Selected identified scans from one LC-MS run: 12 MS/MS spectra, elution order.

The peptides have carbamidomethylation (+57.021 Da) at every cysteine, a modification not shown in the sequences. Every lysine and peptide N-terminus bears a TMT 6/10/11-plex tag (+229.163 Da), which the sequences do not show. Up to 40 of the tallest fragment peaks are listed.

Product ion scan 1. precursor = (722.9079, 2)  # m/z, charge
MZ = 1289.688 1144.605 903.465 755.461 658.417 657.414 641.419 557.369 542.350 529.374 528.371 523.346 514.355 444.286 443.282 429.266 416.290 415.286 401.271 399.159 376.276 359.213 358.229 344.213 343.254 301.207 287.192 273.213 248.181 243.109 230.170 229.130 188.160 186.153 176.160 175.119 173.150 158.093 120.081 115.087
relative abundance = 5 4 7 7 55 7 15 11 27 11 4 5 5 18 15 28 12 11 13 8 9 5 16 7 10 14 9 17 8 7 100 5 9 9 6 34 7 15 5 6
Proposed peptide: AGAIVNQSSAAAR
Confidence: very strong, 99%
Fragment ions:
y1-17: 158.093
y1: 175.119
y2-17: 229.130
cleaved tag: 230.170
a1: 273.213
b1: 301.207
b2: 358.229
a3: 401.271
b3: 429.266
a4: 514.355
b4: 542.350
b5: 641.419
b6: 755.461
y9: 903.465
y12: 1144.605

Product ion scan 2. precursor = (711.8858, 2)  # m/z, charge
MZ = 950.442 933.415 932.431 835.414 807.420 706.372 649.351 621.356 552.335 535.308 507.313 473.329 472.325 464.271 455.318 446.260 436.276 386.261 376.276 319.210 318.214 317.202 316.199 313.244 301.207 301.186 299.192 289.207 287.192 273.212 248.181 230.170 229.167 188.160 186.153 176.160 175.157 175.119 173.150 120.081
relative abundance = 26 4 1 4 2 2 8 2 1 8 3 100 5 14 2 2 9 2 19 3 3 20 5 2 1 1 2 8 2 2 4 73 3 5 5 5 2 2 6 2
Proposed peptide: SFANGEDPK
Confidence: very strong, 99%
Fragment ions:
Imm-F: 120.081
cleaved tag: 230.170
a1: 289.207
b1: 317.202
y1: 376.276
a2: 436.276
b2-18: 446.260
y2-18: 455.318
b2: 464.271
y2: 473.329
a3: 507.313
b3: 535.308
a4: 621.356
b4: 649.351
b5: 706.372
a6: 807.420
b6: 835.414
b7-18: 932.431
b7-17: 933.415
b7: 950.442

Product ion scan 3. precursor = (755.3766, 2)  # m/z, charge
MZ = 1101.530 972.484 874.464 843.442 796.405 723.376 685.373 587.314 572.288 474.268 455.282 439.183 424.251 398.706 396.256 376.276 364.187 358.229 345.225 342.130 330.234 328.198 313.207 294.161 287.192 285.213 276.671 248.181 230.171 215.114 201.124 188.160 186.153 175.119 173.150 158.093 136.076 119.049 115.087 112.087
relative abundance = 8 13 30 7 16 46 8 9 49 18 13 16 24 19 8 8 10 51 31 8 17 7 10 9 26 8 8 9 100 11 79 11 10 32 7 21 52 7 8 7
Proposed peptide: M(ox)GSDISAEELGR
Confidence: strong, 90%
Fragment ions:
Imm-R-17: 112.087
y1-17: 158.093
y1: 175.119
y2-17: 215.114
cleaved tag: 230.171
y3-17: 328.198
y3: 345.225
y4: 474.268
b4-64: 572.288
b5-64: 685.373
prec-64(2+): 723.376
b7-64: 843.442
y8: 874.464
b8-64: 972.484
b9-64: 1101.530

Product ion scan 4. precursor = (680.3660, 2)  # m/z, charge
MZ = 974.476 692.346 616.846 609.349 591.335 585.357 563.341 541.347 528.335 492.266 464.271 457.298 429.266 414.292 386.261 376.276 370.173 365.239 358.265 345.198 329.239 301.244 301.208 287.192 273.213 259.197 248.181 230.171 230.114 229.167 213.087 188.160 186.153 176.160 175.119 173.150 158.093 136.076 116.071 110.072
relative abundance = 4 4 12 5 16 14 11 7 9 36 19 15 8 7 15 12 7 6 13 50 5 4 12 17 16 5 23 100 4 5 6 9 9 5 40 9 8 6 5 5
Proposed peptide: GVAAGPFGSPDR
Confidence: very strong, 99%
Fragment ions:
y1-17: 158.093
y1: 175.119
cleaved tag: 230.171
a1: 259.197
b1: 287.192
a2: 358.265
y3-17: 370.173
b2: 386.261
b3: 457.298
b4: 528.335
b5: 585.357
y10: 974.476

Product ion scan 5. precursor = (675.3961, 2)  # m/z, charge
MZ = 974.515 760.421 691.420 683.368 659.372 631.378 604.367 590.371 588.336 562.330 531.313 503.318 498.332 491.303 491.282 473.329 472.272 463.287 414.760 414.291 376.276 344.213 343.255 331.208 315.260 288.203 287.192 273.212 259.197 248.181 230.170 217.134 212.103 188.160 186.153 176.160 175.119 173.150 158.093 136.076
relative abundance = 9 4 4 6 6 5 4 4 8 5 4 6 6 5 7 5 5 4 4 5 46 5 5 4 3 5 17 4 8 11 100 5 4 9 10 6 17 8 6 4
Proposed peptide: GPFGATVDK
Confidence: very strong, 99%
Fragment ions:
cleaved tag: 230.170
a1: 259.197
b1: 287.192
y1: 376.276
y2: 491.303
a3: 503.318
b3: 531.313
b4: 588.336
y3: 590.371
a5: 631.378
b5: 659.372
y4: 691.420
b6: 760.421
b8: 974.515

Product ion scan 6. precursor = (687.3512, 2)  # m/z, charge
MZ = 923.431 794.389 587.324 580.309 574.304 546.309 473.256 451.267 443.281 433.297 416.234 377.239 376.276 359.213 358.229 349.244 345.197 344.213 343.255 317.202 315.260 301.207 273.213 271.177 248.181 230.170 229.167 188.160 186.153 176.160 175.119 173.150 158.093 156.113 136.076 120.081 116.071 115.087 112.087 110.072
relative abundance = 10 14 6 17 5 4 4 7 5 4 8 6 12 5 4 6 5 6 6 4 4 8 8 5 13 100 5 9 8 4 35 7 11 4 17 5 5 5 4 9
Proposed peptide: FGGSTDEYLR
Confidence: strong, 90%
Fragment ions:
Imm-R-17: 112.087
Imm-F: 120.081
Imm-Y: 136.076
y1-17: 158.093
y1: 175.119
cleaved tag: 230.170
y2-17: 271.177
a1: 349.244
b1: 377.239
y3: 451.267
y4: 580.309
b6: 794.389
b7: 923.431

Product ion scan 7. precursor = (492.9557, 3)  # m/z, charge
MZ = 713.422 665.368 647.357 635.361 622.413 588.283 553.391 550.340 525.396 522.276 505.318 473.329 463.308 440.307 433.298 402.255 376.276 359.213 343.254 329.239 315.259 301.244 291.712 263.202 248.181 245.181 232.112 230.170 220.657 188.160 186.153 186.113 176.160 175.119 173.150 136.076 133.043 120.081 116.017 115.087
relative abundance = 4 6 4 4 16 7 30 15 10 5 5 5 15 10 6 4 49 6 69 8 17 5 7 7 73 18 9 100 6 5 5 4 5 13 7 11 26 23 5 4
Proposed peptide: LPICVDSSK
Confidence: very strong, 99%
Fragment ions:
Imm-C(cam): 133.043
cleaved tag: 230.170
a1: 315.259
b1: 343.254
y1: 376.276
b2: 440.307
y2: 463.308
a3: 525.396
y3: 550.340
b3: 553.391
y4-18: 647.357
y4: 665.368
b4: 713.422

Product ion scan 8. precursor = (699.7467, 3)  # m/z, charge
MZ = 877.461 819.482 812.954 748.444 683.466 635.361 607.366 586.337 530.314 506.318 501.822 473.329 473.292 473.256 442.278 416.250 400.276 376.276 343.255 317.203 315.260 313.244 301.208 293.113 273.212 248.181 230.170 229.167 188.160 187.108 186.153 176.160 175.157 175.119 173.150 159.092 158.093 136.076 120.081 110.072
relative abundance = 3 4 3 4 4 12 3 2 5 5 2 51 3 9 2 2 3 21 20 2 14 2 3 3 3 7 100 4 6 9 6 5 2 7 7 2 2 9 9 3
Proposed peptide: IYEIAFEGKDPK
Confidence: very strong, 99%
Fragment ions:
Imm-F: 120.081
Imm-Y: 136.076
cleaved tag: 230.170
internal-YE: 293.113
a1: 315.260
b1: 343.255
y1: 376.276
internal-KD: 473.292
y2: 473.329
y5(2+): 501.822
b2: 506.318
internal-GKD: 530.314
a3: 607.366
b3: 635.361
b4: 748.444
b10(2+): 812.954
b5: 819.482

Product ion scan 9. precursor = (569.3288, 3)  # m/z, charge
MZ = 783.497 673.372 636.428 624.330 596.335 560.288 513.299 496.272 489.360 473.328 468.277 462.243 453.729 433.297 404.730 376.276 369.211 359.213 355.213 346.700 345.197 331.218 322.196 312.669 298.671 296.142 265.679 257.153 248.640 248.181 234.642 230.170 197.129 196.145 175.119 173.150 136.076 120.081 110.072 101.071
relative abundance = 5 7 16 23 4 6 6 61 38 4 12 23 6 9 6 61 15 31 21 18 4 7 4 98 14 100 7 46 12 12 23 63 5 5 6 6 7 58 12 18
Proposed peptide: EHQIADFFLK
Confidence: very strong, 99%
Fragment ions:
Imm-Q: 101.071
Imm-H: 110.072
Imm-F: 120.081
cleaved tag: 230.170
b2(2+): 248.640
b3(2+): 312.669
a1: 331.218
b1: 359.213
b4(2+): 369.211
y1: 376.276
b5(2+): 404.730
b6-17(2+): 453.729
b6(2+): 462.243
a2: 468.277
y2: 489.360
b2: 496.272
a3: 596.335
b3: 624.330
y3: 636.428
y4: 783.497

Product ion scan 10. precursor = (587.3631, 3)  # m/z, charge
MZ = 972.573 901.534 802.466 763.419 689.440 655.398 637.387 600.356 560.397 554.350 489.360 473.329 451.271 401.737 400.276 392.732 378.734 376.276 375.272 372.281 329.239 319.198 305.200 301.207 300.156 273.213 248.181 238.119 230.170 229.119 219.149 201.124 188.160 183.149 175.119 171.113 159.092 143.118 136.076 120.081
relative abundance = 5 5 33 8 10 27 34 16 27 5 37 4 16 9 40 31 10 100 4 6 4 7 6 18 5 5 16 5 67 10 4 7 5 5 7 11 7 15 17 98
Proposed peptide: AVPGTFVAVEAIK
Confidence: very strong, 99%
Fragment ions:
Imm-F: 120.081
internal-VA-28: 143.118
internal-VA: 171.113
internal-VE-28: 201.124
internal-VE: 229.119
cleaved tag: 230.170
a1: 273.213
internal-AVE: 300.156
b1: 301.207
a2: 372.281
y1: 376.276
b2: 400.276
y2: 489.360
b4: 554.350
y3: 560.397
b5-18: 637.387
b5: 655.398
y4: 689.440
b6: 802.466
b7: 901.534
b8: 972.573

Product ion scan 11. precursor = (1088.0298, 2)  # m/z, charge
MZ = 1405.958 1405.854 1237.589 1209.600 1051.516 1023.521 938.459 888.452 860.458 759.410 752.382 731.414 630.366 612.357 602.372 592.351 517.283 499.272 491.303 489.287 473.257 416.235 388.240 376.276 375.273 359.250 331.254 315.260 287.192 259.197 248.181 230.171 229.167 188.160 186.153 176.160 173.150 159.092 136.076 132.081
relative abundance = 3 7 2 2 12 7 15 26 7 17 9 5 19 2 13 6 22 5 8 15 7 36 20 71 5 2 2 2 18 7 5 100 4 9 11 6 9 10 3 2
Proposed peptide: GETLEEYWWCTDK
Confidence: very strong, 99%
Fragment ions:
Imm-Y: 136.076
Imm-W: 159.092
cleaved tag: 230.171
a1: 259.197
b1: 287.192
y1-17: 359.250
y1: 376.276
a2: 388.240
b2: 416.235
a3: 489.287
y2: 491.303
b3-18: 499.272
b3: 517.283
y3: 592.351
a4: 602.372
b4-18: 612.357
b4: 630.366
a5: 731.414
y4: 752.382
b5: 759.410
a6: 860.458
b6: 888.452
y5: 938.459
a7: 1023.521
b7: 1051.516
a8: 1209.600
b8: 1237.589

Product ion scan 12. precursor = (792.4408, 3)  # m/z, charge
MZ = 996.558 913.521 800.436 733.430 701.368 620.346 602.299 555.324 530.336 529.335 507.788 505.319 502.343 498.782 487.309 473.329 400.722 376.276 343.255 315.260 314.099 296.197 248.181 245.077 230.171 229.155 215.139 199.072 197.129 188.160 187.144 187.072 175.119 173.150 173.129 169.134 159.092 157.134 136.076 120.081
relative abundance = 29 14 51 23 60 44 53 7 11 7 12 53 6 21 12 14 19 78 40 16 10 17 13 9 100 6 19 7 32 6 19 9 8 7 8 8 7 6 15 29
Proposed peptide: AGEDVVLTLADESILDEK
Confidence: strong, 90%
Fragment ions:
internal-GE: 187.072
internal-LT-28: 187.144
internal-LT-18: 197.129
internal-LT: 215.139
cleaved tag: 230.171
internal-ED: 245.077
y1: 376.276
y2-18: 487.309
y2: 505.319
b4: 602.299
y3: 620.346
b5: 701.368
y4: 733.430
b6: 800.436
b7: 913.521
b8-18: 996.558

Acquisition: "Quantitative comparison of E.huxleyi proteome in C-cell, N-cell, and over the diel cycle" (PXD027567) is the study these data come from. The sample originates from Emiliania huxleyi. Proteolysis: trypsin. Instrument: Q Exactive HF (fragmentation by HCD).